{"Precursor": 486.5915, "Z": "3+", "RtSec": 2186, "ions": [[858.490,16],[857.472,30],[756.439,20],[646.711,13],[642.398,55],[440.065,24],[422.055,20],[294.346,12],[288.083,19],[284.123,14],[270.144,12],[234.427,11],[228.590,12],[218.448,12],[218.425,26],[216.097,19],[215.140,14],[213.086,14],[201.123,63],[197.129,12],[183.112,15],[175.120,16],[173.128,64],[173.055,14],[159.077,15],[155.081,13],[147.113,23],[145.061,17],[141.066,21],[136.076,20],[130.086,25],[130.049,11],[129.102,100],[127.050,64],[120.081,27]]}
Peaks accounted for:
129.102 y1-H2O
642.398 y5
857.472 y7
130.086 y1-NH3
147.113 y1
756.439 y6
288.083 b3
145.061 a2
173.055 b2
Peptide candidates:
  GDDLTVTNPERIK [0.99]
Modifications: none | Theoretical neutral mass: 1456.7522 Da | Error: +0.3 ppm | Matched intensity: 35% | Measured neutral mass: 1456.753 Da | Cleavage: one end was not made by the enzyme | Residues whose order the peaks leave open: G1-D2, L4-V6, P9-I12

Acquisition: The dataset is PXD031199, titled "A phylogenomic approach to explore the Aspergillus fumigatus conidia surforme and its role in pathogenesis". Sample details: material: conidial surface peptides (trypsin shaving); medium: potato dextrose agar. The proteins were cleaved with trypsin. Instrument of acquisition: Q Exactive HF.